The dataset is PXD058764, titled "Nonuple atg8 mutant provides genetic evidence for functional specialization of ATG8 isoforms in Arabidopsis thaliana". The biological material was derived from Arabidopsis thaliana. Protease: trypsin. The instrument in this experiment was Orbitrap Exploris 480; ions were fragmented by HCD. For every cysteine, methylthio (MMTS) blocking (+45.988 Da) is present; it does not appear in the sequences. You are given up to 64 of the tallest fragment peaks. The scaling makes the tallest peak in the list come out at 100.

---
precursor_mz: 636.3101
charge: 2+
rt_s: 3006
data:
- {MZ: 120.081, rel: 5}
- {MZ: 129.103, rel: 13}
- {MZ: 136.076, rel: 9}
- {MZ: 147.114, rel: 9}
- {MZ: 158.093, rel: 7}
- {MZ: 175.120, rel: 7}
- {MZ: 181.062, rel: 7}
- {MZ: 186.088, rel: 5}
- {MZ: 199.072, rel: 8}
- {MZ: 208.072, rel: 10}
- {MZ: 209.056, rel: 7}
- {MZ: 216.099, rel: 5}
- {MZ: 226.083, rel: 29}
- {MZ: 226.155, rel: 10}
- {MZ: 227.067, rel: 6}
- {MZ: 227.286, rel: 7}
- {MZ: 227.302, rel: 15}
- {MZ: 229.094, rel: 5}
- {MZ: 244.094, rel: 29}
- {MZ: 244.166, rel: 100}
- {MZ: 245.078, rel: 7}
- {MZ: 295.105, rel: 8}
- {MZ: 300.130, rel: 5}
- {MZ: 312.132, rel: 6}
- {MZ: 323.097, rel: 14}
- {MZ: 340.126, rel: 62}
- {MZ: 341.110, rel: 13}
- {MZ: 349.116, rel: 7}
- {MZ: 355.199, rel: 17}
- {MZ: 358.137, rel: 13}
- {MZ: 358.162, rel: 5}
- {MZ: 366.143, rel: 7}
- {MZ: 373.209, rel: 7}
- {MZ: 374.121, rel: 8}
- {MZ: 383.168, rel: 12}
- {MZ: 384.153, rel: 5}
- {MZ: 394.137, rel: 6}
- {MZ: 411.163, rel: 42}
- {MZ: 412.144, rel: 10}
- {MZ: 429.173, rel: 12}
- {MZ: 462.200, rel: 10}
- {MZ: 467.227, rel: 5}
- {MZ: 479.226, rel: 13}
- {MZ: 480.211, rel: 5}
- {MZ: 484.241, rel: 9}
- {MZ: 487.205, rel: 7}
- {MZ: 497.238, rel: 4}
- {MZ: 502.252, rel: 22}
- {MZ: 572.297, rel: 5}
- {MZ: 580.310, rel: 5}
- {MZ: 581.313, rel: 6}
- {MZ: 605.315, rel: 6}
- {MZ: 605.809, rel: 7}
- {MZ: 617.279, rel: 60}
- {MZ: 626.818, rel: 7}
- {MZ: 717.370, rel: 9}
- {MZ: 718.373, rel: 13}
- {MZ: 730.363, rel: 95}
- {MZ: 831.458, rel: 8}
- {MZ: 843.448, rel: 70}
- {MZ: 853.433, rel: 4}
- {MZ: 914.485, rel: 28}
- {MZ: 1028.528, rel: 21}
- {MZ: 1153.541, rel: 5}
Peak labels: 129.103 [y(1)-H2O]; 147.114 [y(1)]; 158.093 [internal NA-CO]; 186.088 [internal NA]; 216.099 [a(2)]; 226.083 [b(2)-H2O]; 226.155 [y(2)-H2O]; 227.067 [b(2)-NH3]; 229.094 [internal NN]; 244.094 [b(2)]; 244.166 [y(2)]; 245.078 [internal DE]; 300.130 [internal NNA]; 340.126 [b(3)-H2O]; 341.110 [b(3)-NH3]; 355.199 [y(3)-H2O]; 358.137 [b(3)]; 358.162 [internal IDE]; 373.209 [y(3)]; 374.121 [internal DEE]; 411.163 [b(4)-H2O]; 412.144 [b(4)-NH3]; 429.173 [b(4)]; 484.241 [y(4)-H2O]; 487.205 [internal IDEE]; 502.252 [y(4)]; 617.279 [y(5)]; 730.363 [y(6)]; 843.448 [y(7)]; 914.485 [y(8)]; 1028.528 [y(9)]
Top hit: ENNALIDEEPK, firm
Modifications: none | Molecular formula: C53H86N14O22 | Calculated mass: 1270.6041 Da | Mass error: +1.2 ppm | Explained intensity: 74% | Cleavages seen: 9 of 10 | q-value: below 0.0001 | Observed mass: 1270.606 Da | Order not fixed by the main ion series: E1-N2